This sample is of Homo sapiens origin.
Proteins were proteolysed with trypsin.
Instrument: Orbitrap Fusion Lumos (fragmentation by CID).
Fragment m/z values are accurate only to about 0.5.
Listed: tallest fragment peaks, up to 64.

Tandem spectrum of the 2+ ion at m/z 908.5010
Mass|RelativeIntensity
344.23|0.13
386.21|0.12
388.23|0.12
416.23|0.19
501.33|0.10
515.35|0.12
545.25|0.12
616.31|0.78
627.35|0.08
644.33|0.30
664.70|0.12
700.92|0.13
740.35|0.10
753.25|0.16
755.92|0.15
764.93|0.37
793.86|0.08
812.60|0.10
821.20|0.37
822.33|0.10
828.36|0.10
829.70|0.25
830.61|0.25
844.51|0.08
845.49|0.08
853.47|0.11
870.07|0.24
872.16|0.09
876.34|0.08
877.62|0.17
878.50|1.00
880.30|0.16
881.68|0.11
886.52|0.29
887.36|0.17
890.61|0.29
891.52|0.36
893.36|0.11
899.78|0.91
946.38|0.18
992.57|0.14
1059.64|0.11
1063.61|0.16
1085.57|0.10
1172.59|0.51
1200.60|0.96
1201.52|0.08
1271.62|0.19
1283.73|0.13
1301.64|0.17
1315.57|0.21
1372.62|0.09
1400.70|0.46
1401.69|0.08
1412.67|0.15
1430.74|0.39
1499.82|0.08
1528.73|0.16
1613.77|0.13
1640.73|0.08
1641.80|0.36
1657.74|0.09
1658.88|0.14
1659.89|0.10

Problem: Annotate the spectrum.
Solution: 545.25 [y5]; 992.57 [y9]; 1063.61 [y10 +A]; 1200.60 [y11 +H]; 1315.57 [y12 +D]; 1499.82 [y14 +AI]; 388.23 [b2 +[TMT6plex]-SA]; 501.33 [b3 +I]; 616.31 [b4 +D]; 753.25 [b5 +H]; 1271.62 [b10]; 1528.73 [b13 +GIS]; 764.93 [b13++]; 1641.80 [b14 +L]; 627.35 [b10-H2O++]; 1613.77 [a14]; 899.78 [precursor-H2O++]; 1201.52 [y11 isotope]

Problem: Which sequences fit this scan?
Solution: [TMT6plex]-SAIDHAGNYIGISLR, probability 99%

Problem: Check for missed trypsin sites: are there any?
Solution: The peptide contains none.

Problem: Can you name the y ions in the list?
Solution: y5, y9, y10, y11, y12 and y14.

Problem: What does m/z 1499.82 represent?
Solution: For m/z 1499.82, the assignment is y14: the last 14 residues (AIDHAGNYIGISLR), charge 1+.

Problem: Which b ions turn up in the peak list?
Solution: b2, b3, b4, b5, b10, b13 and b14.